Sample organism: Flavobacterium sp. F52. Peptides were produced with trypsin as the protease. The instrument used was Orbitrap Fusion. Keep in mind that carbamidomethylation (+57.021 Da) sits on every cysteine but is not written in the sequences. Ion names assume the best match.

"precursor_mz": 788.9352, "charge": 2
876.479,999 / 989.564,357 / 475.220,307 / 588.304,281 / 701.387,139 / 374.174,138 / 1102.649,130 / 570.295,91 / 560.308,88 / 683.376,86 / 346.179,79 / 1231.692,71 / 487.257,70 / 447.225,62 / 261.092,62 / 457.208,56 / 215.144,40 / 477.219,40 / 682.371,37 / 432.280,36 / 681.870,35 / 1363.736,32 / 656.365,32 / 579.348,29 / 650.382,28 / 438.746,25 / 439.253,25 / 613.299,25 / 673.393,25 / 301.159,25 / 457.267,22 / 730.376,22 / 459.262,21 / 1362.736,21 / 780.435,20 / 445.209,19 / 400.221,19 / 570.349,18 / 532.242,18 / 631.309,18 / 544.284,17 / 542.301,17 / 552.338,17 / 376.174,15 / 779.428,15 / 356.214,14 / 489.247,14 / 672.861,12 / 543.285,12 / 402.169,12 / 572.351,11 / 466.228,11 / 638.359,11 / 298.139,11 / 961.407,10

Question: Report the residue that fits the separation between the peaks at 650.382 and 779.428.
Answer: The gap equals 129.046 and corresponds to glutamate (E), which has a residue mass of 129.043.

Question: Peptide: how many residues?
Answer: 14 residues in total.

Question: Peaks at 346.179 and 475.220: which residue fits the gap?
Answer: A difference of 129.041 is observed; it matches glutamate (E), residue mass 129.043.

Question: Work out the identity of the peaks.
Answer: 432.280 is y4, 579.348 is y5 +F, 650.382 is y6 +A, 779.428 is y7 +E, 876.479 is y8 +P, 438.746 is y8^2, 989.564 is y9 +L, 1102.649 is y10 +I, 1231.692 is y11 +E, 1362.736 is y12 +M, 681.870 is y12^2, 346.179 is b3 +TLM, 475.220 is b4 +E, 588.304 is b5 +I, 701.387 is b6 +L, 672.861 is y12-H2O^2, 457.208 is b4-H2O, 570.295 is b5-H2O, 683.376 is b6-H2O, 447.225 is a4, 560.308 is a5, 673.393 is a6, 261.092 is internal ME, 298.139 is internal PEA, 356.214 is internal EIL, 374.174 is internal LME, 445.209 is internal PEAF, 487.257 is internal LMEI, 532.242 is internal PEAFS, 631.309 is internal PEAFSV, 682.371 is y12^2 iso1, 1363.736 is y12 iso1

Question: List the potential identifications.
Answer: TLMEILPEAFSVVK
Confidence in the match: almost certain